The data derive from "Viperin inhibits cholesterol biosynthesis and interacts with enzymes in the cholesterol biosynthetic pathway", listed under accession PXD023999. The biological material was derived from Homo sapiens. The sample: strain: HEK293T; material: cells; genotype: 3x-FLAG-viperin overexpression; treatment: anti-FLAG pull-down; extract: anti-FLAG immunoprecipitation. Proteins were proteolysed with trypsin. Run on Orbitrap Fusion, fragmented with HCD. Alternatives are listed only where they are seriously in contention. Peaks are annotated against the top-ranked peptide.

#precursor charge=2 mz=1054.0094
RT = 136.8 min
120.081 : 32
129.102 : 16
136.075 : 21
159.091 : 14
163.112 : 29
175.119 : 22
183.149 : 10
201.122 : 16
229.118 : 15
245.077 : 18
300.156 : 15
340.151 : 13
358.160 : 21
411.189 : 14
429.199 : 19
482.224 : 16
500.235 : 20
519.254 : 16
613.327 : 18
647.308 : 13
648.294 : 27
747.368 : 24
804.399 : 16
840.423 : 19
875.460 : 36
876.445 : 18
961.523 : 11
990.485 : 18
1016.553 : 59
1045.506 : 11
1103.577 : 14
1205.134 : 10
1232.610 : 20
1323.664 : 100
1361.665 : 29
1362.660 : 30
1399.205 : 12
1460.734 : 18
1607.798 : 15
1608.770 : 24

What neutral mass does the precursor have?
Using (m/z − 1.00728) × 2, the mass is 2106.004 Da.

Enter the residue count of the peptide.
The peptide is 18 residues long.

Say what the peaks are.
120.081 (immonium F), 175.119 (y1), 201.122 (internal DL-CO), 229.118 (internal DL), 245.077 (b2), 300.156 (internal DLA), 340.151 (b3-H2O), 358.160 (b3), 411.189 (b4-H2O), 429.199 (b4), 482.224 (b5-H2O), 500.235 (b5), 519.254 (y4), 647.308 (b6), 648.294 (y5), 747.368 (y6), 804.399 (y13^2), 875.460 (y7), 990.485 (y8), 1045.506 (precursor-NH3^2), 1103.577 (y9), 1232.610 (y10), 1361.665 (y11), 1362.660 (y11 iso1), 1460.734 (y12), 1607.798 (y13)

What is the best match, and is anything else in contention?
EDLAAFVEELDKVESQER, 0.99